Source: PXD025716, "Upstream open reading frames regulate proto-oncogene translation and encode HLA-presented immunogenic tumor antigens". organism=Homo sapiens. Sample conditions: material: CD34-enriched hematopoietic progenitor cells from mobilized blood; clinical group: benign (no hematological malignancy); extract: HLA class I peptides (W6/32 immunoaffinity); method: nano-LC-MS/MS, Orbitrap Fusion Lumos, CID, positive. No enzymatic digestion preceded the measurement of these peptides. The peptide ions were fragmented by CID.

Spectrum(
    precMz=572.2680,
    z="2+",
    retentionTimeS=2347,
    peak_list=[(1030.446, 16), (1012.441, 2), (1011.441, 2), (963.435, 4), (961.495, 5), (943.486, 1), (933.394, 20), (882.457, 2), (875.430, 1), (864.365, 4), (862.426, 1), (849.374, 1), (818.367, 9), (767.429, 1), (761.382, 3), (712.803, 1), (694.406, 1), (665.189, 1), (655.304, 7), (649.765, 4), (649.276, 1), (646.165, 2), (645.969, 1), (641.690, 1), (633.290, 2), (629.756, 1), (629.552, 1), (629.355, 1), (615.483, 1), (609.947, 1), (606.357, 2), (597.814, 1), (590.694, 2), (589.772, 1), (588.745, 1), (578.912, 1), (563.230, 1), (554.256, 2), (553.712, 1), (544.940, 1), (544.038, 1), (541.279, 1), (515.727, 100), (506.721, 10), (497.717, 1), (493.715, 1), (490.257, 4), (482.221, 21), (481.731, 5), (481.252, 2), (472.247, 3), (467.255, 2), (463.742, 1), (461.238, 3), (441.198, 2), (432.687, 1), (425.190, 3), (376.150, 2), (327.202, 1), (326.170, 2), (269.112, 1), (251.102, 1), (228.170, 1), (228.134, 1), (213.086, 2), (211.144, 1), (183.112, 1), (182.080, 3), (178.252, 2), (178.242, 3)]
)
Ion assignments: 182.080 [y1], 211.144 [b2], 213.086 [internal PD], 251.102 [y2-18], 269.112 [y2], 326.170 [b3], 376.150 [internal PDY], 481.731 [b8^2], 506.721 [y8-18^2], 515.727 [y8^2], 554.256 [y4], 655.304 [y5], 818.367 [y6], 875.430 [b7], 933.394 [y7], 1012.441 [y8-18], 1030.446 [y8]
Candidate peptides:
1) IPDYTRESY - firm
Chemical formula: C51H74N12O18; Error: -2.6 ppm; Explained intensity: 62%; Bond coverage: 7 of 8; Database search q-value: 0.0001; Protein: Kelch-like protein 23 (KLHL23, Q8NBE8); Location: 305-313; Species: Homo sapiens; Residues whose order the peaks leave open: R6-E7